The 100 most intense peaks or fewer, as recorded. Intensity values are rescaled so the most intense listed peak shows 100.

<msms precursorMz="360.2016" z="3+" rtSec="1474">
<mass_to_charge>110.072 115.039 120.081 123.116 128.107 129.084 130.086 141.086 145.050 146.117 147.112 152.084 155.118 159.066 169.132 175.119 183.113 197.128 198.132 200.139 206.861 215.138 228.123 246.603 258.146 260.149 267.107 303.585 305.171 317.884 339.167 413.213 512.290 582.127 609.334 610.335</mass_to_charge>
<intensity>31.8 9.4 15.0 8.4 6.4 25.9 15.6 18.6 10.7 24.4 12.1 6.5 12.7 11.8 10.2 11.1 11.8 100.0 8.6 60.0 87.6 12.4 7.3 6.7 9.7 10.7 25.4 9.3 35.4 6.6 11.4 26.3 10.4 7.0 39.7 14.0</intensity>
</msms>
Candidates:
- ELNLPVHEK: 0.98
Modifications: none
Molecular formula: C48H79N13O15
Calculated mass: 1077.5819 Da
Matched intensity: 26%
Residues the ladder does not order: E1-L4, P5-V6, H7-E8
Ion assignments:
- imm. H, 110.07
- y1+, 147.11
- a2+, 215.14
- y2-H2O+, 258.15
- y5++, 305.17
- b3-H2O+, 339.17
- y3+, 413.21
- y5+, 609.33
- y5+ isotope, 610.34

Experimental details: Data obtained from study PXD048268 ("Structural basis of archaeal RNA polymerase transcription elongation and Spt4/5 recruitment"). Derived from Pyrococcus furiosus. Digestion of the proteins employed trypsin. Spectra were acquired on Q Exactive HF.